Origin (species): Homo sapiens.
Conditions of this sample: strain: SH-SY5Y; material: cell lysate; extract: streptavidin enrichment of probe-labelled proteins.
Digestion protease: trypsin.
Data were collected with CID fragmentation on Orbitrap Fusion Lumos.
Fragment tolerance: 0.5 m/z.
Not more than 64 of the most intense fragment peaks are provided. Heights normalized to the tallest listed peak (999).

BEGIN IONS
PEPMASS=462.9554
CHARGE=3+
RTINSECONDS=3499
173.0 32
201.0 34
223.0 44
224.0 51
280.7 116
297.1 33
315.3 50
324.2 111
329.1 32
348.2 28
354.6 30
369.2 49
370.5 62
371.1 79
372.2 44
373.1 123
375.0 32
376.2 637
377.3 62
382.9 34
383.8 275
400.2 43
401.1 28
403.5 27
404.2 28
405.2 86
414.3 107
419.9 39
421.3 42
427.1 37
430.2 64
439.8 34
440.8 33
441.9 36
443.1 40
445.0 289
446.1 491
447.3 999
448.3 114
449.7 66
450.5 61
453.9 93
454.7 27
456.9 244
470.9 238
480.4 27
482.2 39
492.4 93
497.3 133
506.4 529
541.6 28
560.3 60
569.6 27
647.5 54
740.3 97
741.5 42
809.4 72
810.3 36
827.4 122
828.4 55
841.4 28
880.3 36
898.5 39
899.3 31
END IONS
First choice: VLREEISLAK(+229.16)
Conf.: firm
Chemical formula: C59[13C]4H112N15[15N]O18
Calculated monoisotopic mass: 1385.8445 Da
Error: -0.1 ppm
Order not fixed by the main ion series: V1-R3, E5-I6
Peak annotations: y1 (376.2) | y2 (447.3) | y3 (560.3) | y3 2+ (280.7) | y4 (647.5) | y4 2+ (324.2) | y6 2+ (445.0) | b3 (369.2) | b6 (740.3) | b7 (827.4) | b7 2+ (414.3) | b8 2+ (470.9) | b9 2+ (506.4) | b7-H2O 2+ (405.2) | b9-H2O 2+ (497.3) | precursor-H2O 3+ (456.9) | y1 isotope (377.3) | y2 isotope (448.3) | b6 isotope (741.5) | b7 isotope (828.4)